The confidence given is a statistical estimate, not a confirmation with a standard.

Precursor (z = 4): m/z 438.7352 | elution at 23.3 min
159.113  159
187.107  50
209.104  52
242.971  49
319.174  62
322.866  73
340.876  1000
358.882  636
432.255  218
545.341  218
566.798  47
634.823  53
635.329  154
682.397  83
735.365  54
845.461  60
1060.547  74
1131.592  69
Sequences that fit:
#1 VSPTVHASQYHILSGR [99%]
Modified residues: none
Calculated monoisotopic mass: 1750.9115 Da
Precursor mass error: +0.1 ppm
Share of listed intensity explained: 34%
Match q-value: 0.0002
From protein: C-1-tetrahydrofolate synthase, mitochondrial (MIS1, P09440)
Stretches of unproven order: V1-S2, P3-V5, S8-Q9, S14-R16
Ion assignments:
y5 545.341
y4 432.255
a2 159.113
y6 682.397
y9 1060.547
y10 1131.592
y3 319.174
y7 845.461
y11 2+ 634.823
b2 187.107

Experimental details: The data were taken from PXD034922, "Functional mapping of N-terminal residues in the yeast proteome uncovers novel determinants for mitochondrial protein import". Sample species: Saccharomyces cerevisiae. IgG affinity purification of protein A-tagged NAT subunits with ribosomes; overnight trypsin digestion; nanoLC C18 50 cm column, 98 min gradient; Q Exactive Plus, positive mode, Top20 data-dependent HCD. The sample: strain: BY4741; material: cells; genotype: ARD1-protein A tagged; treatment: bait Ard1p (NatA); extract: IgG affinity purification of translating ribosomes (sel-TRAP). Proteolysis: trypsin. Method used for fragmentation: HCD.